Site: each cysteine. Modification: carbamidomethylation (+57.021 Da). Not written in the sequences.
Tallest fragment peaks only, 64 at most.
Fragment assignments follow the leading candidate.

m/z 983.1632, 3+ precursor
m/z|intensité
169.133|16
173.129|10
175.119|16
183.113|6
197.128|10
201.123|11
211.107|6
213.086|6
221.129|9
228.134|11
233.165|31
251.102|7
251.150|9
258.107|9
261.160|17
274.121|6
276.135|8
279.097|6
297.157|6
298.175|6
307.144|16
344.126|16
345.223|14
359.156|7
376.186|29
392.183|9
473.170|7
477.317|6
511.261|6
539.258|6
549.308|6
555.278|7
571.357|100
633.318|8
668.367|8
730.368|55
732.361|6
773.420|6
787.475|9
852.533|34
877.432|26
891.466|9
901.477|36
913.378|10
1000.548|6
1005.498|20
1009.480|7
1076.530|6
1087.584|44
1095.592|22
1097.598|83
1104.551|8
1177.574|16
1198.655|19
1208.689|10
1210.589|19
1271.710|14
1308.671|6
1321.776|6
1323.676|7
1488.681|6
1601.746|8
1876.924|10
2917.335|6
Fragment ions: 175.119 y(1), 571.357 y(5), 773.420 y(7), 901.477 y(9), 1000.548 y(10), 1097.598 y(11), 549.308 y(11)^2+, 1198.655 y(12), 228.134 b(2), 668.367 y(6)-H2O, 211.107 b(2)-NH3, 297.157 b(3)-H2O, 298.175 int. TPV
Peptide matches:
- VQSLEDLDGFQELFQTPVGASDPVTVR (high, 90%)
Intensity explained: 32%
Backbone bonds with an ion: 8 of 26
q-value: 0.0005
Measured neutral mass: 2946.468 Da
Residues whose order the peaks leave open: V1-Q2, S3-Q15, G19-A20, S21-D22, P23-V26

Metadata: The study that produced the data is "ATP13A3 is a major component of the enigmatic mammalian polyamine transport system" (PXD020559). Source species: Cricetulus griseus. The sample: strain: CHO cells; material: cells; extract: membrane fraction. Digestion was done with trypsin. MS used: Q Exactive HF. Charge deconvolution was applied to those fragments whose charge was readable.